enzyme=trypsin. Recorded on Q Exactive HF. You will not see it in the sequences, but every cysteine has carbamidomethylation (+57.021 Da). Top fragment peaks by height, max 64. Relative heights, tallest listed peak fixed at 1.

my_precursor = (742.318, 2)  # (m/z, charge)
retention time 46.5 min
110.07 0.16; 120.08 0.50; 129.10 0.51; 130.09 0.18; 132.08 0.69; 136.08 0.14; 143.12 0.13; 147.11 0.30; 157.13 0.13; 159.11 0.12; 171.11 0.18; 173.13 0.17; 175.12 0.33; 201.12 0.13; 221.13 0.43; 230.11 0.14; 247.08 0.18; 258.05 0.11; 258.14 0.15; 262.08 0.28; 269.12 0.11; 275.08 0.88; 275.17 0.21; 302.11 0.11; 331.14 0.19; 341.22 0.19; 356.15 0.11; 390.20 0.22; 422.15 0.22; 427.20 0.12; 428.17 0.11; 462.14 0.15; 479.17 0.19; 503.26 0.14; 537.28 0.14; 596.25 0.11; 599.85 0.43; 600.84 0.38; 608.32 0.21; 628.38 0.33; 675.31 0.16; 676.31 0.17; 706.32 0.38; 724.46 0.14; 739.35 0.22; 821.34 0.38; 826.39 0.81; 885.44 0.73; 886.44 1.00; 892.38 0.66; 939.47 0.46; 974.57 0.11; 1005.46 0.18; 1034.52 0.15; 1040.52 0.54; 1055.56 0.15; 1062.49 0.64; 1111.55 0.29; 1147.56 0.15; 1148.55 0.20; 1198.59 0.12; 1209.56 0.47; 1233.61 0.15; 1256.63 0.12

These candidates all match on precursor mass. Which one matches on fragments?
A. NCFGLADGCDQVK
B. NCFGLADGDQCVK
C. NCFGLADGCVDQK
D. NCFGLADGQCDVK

Select C (NCFGLADGCVDQK).

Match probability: 0.99
Matched peaks: y1 at 147.11; y2 at 275.17; y3 at 390.20; y6 at 706.32; y7 at 821.34; y8 at 892.38; y9 at 1005.46; y10 at 1062.49; y11 at 1209.56; b2 at 275.08; b3 at 422.15; b4 at 479.17; y1-H2O at 129.10; y1-NH3 at 130.09; y2-NH3 at 258.14; b2-NH3 at 258.05; b4-NH3 at 462.14; a2 at 247.08; imm. F at 120.08
Probable co-eluting peptide: AGTGSATLSMAYAGAR (2+), giving y1 at 175.12; b3 at 230.11; y7 at 739.35; y8 at 826.39; y9 at 939.47; y10 at 1040.52; y11 at 1111.55; y12 at 1198.59